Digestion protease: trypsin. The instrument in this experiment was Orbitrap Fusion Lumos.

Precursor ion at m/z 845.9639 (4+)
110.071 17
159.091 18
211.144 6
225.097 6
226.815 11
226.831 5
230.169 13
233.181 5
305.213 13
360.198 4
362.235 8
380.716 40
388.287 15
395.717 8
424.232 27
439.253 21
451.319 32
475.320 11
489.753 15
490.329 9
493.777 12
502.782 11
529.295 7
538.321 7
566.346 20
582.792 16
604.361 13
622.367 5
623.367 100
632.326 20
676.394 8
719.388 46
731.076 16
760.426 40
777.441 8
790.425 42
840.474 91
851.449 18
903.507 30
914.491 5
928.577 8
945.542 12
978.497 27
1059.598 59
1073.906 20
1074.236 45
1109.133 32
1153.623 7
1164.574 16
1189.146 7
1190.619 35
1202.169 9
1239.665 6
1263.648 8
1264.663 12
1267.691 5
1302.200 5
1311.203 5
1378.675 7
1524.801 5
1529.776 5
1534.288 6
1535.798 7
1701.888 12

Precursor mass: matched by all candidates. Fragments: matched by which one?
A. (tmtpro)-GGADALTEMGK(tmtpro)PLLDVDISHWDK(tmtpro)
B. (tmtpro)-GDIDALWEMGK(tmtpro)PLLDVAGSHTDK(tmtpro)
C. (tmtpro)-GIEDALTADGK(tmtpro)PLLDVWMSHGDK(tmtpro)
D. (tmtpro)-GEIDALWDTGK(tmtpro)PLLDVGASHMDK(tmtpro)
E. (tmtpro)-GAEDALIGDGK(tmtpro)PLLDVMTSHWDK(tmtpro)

Chosen: C ((tmtpro)-GIEDALTADGK(tmtpro)PLLDVWMSHGDK(tmtpro)).

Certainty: very high
Peak labels: [(451.319, "y1+"), (566.346, "y2+"), (623.367, "y3+"), (760.426, "y4+"), (380.716, "y4++"), (424.232, "y5++"), (978.497, "y6+"), (489.753, "y6++"), (1164.574, "y7+"), (582.792, "y7++"), (1263.648, "y8+"), (632.326, "y8++"), (1378.675, "y9+"), (1701.888, "y12+"), (851.449, "y12++"), (731.076, "y14+++"), (1153.623, "y15++"), (1189.146, "y16++"), (1239.665, "y17++"), (362.235, "b1+"), (475.320, "b2+"), (604.361, "b3+"), (719.388, "b4+"), (790.425, "b5+"), (903.507, "b6+"), (1190.619, "b9+"), (840.474, "b11++"), (945.542, "b13++"), (1059.598, "b15++"), (1109.133, "b16++"), (1202.169, "b17++"), (1267.691, "b18++"), (1311.203, "b19++"), (1302.200, "b19-H2O++"), (211.144, "internal PL"), (225.097, "internal SH"), (439.253, "internal PLLD"), (490.329, "internal GK(tmtpro)"), (538.321, "internal PLLDV"), (676.394, "internal ADGK(tmtpro)"), (110.071, "imm H"), (159.091, "imm W"), (305.213, "intact tag")]